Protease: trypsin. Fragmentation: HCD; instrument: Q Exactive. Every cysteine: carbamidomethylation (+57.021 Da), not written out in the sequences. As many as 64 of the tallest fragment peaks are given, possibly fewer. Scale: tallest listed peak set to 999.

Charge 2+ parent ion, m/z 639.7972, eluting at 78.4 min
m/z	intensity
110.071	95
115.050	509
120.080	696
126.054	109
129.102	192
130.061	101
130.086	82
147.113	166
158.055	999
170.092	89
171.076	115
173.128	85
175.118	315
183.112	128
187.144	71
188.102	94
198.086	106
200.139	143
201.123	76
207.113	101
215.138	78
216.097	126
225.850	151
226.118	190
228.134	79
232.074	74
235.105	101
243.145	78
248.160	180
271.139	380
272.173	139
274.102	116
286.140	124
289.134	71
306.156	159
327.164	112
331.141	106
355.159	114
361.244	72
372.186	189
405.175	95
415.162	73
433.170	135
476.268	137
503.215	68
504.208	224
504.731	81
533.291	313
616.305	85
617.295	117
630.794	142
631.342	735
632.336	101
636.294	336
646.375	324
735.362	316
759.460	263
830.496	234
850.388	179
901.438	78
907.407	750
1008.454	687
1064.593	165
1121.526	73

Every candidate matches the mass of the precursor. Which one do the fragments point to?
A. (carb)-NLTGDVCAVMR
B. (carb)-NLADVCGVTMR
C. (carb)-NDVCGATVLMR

A - (carb)-NLTGDVCAVMR.

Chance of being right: 0.90
Assignments: 130.061 -> a1; 158.055 -> b1; 175.118 -> y1; 187.144 -> LT-28 internal; 215.138 -> LT internal; 232.074 -> CA internal; 243.145 -> a2; 271.139 -> b2; 274.102 -> TGD internal; 289.134 -> y2-17; 306.156 -> y2; 331.141 -> VCA internal; 355.159 -> b3-17; 372.186 -> b3; 476.268 -> y4; 504.731 -> y9^2; 630.794 -> precursor-18^2; 636.294 -> y5; 735.362 -> y6; 850.388 -> y7; 907.407 -> y8; 1008.454 -> y9